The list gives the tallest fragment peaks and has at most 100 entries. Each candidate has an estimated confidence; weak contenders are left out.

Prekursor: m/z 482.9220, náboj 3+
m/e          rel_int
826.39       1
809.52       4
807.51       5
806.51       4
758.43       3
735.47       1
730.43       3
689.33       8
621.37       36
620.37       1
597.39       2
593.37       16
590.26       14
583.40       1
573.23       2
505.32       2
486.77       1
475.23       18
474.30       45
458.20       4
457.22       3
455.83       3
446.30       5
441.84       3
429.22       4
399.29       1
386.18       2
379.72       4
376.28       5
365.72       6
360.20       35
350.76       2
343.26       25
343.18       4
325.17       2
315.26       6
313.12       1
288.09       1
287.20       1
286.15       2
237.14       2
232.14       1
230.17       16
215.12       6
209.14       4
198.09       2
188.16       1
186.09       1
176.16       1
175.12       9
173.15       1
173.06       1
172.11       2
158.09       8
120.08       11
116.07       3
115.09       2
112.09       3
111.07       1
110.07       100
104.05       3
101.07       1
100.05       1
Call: [+229.1629]-LMFHVDN[+0.9840]GAGR - near certain, 99%
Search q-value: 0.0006
From protein: Laminin subunit alpha-2 (Lama2, Q60675)
Residues: 2993-3003
Precursor neutral mass: 1445.744 Da
Marked peaks:
- immonium M, 104.05
- immonium H, 110.07
- immonium R-17, 112.09
- immonium F, 120.08
- y1-17, 158.09
- internal N[+0.9840]G, 173.06
- y1, 175.12
- internal GAG, 186.09
- internal HV-28, 209.14
- y2-17, 215.12
- intact tag, 230.17
- y2, 232.14
- internal HV, 237.14
- y3-17, 286.15
- internal DN[+0.9840]G, 288.09
- a1, 315.26
- y4-17, 343.18
- b1, 343.26
- y4, 360.20
- b4^2, 379.72
- a2, 446.30
- y5-17, 458.20
- b2, 474.30
- y5, 475.23
- b6^2, 486.77
- y6-17, 573.23
- y6, 590.26
- a3, 593.37
- b3, 621.37
- y7, 689.33
- a4, 730.43
- b4, 758.43
- y8, 826.39

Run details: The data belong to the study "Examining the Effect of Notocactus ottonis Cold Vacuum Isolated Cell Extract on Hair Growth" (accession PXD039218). Skin proteins extracted, FASP trypsin digestion, TMT 10-plex labelling, basic pH reversed-phase stage-tip fractionation into 12 fractions, LC-MS/MS on Q Exactive. Sample conditions: organism: Mus musculus; material: skin; treatment: vehicle (propylene glycol, ethanol, water); time: 1 week; fraction: 4. Digestion of the proteins employed trypsin. How were the spectra acquired? On Q Exactive, using HCD.